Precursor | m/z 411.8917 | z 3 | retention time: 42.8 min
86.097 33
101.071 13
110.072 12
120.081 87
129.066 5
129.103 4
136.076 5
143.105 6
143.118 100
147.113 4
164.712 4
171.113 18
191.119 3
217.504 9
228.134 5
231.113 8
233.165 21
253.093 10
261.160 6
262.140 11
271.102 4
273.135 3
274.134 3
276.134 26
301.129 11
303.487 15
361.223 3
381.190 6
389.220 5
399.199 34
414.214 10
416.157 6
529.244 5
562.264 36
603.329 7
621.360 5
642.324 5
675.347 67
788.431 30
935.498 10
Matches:
1. AVGAFILYHDK	99%
Elemental formula: C59H88N14O15; Intensity explained: 89%; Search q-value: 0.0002; Protein: FI07923p (Karybeta3, Q9VN44); Position in protein: 193-203; Organism: Drosophila melanogaster; Measured neutral mass: 1232.653 Da; Order not shown by the fragments: A1-V2
Fragment annotation: imm. L/I 86.097, internal GA-CO 101.071, imm. H 110.072, imm. F 120.081, internal GA 129.066, y1-H2O 129.103, imm. Y 136.076, a2 143.118, y1 147.113, b2 171.113, b3 228.134, internal FI-CO 233.165, internal HD 253.093, internal FI 261.160, y2 262.140, internal YH-CO 273.135, internal GAF 276.134, internal YH 301.129, y3-H2O 381.190, internal GAFI 389.220, y3 399.199, internal LYH 414.214, internal YHD 416.157, internal LYHD 529.244, y4 562.264, y5 675.347, y6 788.431, y7 935.498

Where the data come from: Sample from Drosophila melanogaster. Cells were separated with a subcellular protein fractionation kit with an adapted MNase step, then digested by iST with SP3. Peptides were run on nanoLC C18 with a 50-min gradient and DDA on a Q Exactive HF or Orbitrap Exploris 480. Proteolysis: trypsin. The fragmentation method was HCD, and the measurements were made on Q Exactive HF.